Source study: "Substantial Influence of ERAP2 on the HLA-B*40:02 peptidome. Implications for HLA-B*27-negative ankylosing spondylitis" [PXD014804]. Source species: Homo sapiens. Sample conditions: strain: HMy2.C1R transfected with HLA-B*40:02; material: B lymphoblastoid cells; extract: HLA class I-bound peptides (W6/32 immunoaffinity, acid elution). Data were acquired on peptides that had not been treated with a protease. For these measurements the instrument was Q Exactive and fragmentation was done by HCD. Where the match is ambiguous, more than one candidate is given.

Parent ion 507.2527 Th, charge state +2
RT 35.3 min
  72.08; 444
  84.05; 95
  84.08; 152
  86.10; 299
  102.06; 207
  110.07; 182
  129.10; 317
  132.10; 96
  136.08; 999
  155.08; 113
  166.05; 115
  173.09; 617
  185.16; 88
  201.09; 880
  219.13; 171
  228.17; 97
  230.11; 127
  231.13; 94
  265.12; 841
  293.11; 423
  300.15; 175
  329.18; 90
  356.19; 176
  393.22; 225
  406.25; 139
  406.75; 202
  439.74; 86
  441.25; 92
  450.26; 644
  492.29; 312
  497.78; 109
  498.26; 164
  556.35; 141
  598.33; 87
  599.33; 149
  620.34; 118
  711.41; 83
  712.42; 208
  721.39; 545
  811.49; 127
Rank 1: YETQVKVM(ox) (0.99)
PTMs: oxidation on M8 | Formula: C44H72N10O15S | Bond coverage: 6 of 7 | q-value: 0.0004 | From protein: TAR DNA-binding protein 43 (TARDBP, Q13148) | Protein positions: 155-162 | Protein's organism: Homo sapiens | Neutral mass: 1012.491 Da
Matched peaks:
ion	m/z
imm. Y	136.08
y2	265.12
y6	721.39
imm. V	72.08
b2	293.11
y4	492.29
y3	393.22
imm. E	102.06
imm. K-NH3	84.08
y5-CH4SO	556.35
int. TQ	230.11
y5	620.34
y1	166.05
int. VK	228.17
imm. E-H2O	84.05
int. TQV	329.18